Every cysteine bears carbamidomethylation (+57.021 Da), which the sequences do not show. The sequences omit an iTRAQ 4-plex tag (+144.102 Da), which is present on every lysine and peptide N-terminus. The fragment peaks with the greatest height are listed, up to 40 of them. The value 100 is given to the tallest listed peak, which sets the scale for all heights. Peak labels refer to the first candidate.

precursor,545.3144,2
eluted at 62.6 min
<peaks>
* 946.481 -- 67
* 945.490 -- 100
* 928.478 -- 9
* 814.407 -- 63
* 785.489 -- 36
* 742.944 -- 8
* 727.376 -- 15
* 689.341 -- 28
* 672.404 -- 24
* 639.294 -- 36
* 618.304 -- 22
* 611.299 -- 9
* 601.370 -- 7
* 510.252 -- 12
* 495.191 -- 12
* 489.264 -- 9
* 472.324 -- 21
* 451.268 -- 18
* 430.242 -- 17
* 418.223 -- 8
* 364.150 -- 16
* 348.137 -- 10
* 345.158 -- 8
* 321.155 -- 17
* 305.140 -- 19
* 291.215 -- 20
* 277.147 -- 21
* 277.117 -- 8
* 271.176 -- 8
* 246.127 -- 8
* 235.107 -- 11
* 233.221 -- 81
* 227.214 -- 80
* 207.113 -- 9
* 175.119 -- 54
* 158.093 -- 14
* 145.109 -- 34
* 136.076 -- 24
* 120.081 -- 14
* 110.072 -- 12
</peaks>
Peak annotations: 145.11 -> tag ion, 158.09 -> y1-NH3+, 175.12 -> y1+, 271.18 -> y2-NH3+, 277.15 -> a1+, 305.14 -> b1+, 418.22 -> b2+, 472.32 -> y4+, 489.26 -> b3+, 601.37 -> y5+, 618.30 -> b4+, 672.40 -> y6+, 689.34 -> b5+, 785.49 -> y7+
Proposed peptide: CLAEALLR
Confidence in the match: 99%
Molecular formula: C44[13C]3H84N13[15N]O13S
Calculated monoisotopic mass: 1088.6134 Da
Backbone bonds with an ion: 6 of 7
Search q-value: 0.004
Measured neutral mass: 1088.614 Da
Residues whose order the peaks leave open: none

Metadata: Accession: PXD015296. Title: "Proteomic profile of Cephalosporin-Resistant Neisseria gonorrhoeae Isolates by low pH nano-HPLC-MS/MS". The sample originates from Neisseria gonorrhoeae. Conditions of this sample: material: cells; medium: GC agar; time: 20 h growth; extract: whole-cell lysate, tryptic peptides; itraq channels: reference strain ATCC 49226 (114) and three cephalosporin-resistant clinical isolates (115, 116, 117). Digestion protease: trypsin. Source instrument: Q Exactive.